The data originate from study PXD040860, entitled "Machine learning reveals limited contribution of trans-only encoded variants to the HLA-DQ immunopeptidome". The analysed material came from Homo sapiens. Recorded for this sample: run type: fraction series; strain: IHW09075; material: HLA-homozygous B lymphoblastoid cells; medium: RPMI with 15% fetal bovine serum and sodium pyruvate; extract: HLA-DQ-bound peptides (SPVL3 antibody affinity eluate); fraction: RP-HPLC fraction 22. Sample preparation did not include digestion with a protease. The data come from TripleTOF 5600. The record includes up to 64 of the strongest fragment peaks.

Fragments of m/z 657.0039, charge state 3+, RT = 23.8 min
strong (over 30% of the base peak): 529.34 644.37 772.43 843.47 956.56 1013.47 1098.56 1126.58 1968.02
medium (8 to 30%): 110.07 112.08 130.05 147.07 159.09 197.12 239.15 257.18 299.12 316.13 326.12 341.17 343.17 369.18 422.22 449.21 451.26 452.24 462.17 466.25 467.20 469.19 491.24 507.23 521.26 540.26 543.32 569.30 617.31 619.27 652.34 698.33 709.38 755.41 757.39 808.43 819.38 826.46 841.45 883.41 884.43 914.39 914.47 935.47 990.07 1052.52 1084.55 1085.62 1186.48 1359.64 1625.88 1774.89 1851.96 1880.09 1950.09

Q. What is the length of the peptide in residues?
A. The peptide has 16 residues.

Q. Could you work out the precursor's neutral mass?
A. 1967.990 Da. Working: subtract the proton mass 1.00728 from the m/z, then multiply by 3.

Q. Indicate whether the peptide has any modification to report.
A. None to report.

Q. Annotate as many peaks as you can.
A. 159.09 [Imm-W] | 316.13 [int(EW)] | 341.17 [b6-NH3++] | 422.22 [y7++] | 507.23 [b8++] | 529.34 [y4] | 543.32 [y9++] | 569.30 [b5] | 644.37 [y5] | 698.33 [b6] | 755.41 [y6-NH3] | 772.43 [y6] | 826.46 [y7-NH3] | 843.47 [y7] | 884.43 [b7] | 935.47 [y15++] | 956.56 [y8] | 1013.47 [b8] | 1085.62 [y9] | 1098.56 [a9] | 1126.58 [b9] | 1851.96 [y15-H2O]

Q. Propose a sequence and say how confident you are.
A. VPKDEEWELAQDQLIR, strong, 90%

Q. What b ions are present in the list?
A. b5, b6, b7, b8 and b9.

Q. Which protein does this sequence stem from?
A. Polypeptide N-acetylgalactosaminyltransferase 6 (GALNT6, Q8NCL4), residues 575 to 590.